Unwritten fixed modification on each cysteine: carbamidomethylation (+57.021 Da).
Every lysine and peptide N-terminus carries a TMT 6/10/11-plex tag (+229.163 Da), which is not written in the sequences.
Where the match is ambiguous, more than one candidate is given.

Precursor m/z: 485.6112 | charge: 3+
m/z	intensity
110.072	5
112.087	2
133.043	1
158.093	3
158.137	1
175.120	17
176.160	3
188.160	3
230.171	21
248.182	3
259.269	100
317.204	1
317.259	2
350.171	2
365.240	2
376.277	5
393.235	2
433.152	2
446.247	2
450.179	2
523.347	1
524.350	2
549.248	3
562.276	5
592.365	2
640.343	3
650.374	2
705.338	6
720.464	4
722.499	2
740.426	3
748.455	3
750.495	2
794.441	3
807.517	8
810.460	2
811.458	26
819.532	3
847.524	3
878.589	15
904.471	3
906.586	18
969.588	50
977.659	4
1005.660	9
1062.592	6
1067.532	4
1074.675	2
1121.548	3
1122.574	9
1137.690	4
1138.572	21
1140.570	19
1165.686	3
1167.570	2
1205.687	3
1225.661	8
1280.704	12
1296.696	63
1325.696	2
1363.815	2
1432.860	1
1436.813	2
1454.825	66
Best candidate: YKGVVCDR
How sure: confident
Mods: only the fixed ones | Elemental formula: C58[13C]8H109N15[15N]2O17S | Monoisotopic mass: 1453.8117 Da | Intensity explained: 35% | Backbone bonds with an ion: 7 of 7 | Protein: DNA-directed RNA polymerase subunit beta' (rpoC, P37871) | Precursor neutral mass: 1453.812 Da | Residues whose order the peaks leave open: none
Interpreted peaks:
110.072	5	n/a
112.087	2	Imm-R-NH3
133.043	1	Imm-C(cam)
158.093	3	y1-NH3
158.137	1	n/a
175.120	17	y1
176.160	3	n/a
188.160	3	n/a
230.171	21	cleaved tag
248.182	3	n/a
259.269	100	n/a
317.204	1	n/a
317.259	2	n/a
350.171	2	n/a
365.240	2	a1
376.277	5	n/a
393.235	2	b1
433.152	2	y3-NH3
446.247	2	n/a
450.179	2	y3
523.347	1	n/a
524.350	2	n/a
549.248	3	y4
562.276	5	n/a
592.365	2	n/a
640.343	3	n/a
650.374	2	n/a
705.338	6	y6
720.464	4	n/a
722.499	2	a2
740.426	3	n/a
748.455	3	n/a
750.495	2	b2
794.441	3	n/a
807.517	8	b3
810.460	2	n/a
811.458	26	n/a
819.532	3	n/a
847.524	3	n/a
878.589	15	a4
904.471	3	n/a
906.586	18	b4
969.588	50	n/a
977.659	4	a5
1005.660	9	b5
1062.592	6	y7
1067.532	4	n/a
1074.675	2	n/a
1121.548	3	n/a
1122.574	9	n/a
1137.690	4	a6
1138.572	21	n/a
1140.570	19	n/a
1165.686	3	b6
1167.570	2	n/a
1205.687	3	n/a
1225.661	8	n/a
1280.704	12	b7
1296.696	63	n/a
1325.696	2	n/a
1363.815	2	n/a
1432.860	1	n/a
1436.813	2	n/a
1454.825	66	parent

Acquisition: This sample is of Bacillus subtilis PY79 origin. Recorded for this sample: strain: PY79; material: mature spores; extract: high pH reversed-phase peptide fraction; fraction: 4. The proteins were cleaved with trypsin. The measurements were made on Orbitrap Fusion.